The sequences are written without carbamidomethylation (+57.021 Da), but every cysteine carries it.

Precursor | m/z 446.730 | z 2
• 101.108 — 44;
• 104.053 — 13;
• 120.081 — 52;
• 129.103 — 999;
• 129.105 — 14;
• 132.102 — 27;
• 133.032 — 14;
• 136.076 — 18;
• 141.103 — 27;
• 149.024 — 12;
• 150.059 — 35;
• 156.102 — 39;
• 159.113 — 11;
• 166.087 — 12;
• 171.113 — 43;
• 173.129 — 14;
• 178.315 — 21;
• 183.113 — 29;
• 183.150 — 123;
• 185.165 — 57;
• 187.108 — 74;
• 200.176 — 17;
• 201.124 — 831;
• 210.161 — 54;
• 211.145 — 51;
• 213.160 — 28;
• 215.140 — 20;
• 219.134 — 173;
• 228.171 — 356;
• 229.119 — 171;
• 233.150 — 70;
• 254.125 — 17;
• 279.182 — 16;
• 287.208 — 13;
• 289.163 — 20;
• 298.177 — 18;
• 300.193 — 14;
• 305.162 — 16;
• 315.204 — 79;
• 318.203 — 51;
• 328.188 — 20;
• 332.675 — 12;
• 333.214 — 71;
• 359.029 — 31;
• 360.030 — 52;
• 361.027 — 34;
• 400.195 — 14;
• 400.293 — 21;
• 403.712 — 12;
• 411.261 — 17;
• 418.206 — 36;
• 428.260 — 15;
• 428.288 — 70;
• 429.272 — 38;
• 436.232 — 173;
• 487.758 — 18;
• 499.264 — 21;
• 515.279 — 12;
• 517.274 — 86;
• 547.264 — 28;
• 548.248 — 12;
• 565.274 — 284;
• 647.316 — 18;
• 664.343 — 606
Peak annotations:
y1 +F 166.087
y3 +NR 436.232
y4 +E 565.274
y5 +V 664.343
y5 2+ 332.675
b2 +DI 229.119
b3 +V 328.188
y2-NH3 305.162
y4-H2O 547.264
y4-NH3 548.248
y5-NH3 647.316
a2 201.124
a3 300.193
int IV-CO 185.165
int IV 213.160
int ENR 400.195
int VENR 499.264
F immonium 120.081
Likeliest peptide: DIVENRF - confident
Mods: none
Calculated monoisotopic mass: 891.4450 Da
Intensity explained: 44%
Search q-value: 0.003
Protein match: Argininosuccinate synthase (ASS1, P00966)
Position in protein: 267-273
Protein's organism: Homo sapiens

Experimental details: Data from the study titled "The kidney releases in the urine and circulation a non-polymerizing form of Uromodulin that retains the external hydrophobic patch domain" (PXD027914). The sample derives from Homo sapiens. Experimental condition: method: Orbitrap Fusion Lumos, chymotrypsin digest, EThcD. The digest was prepared with chymotrypsin. Peptide fragmentation: HCD.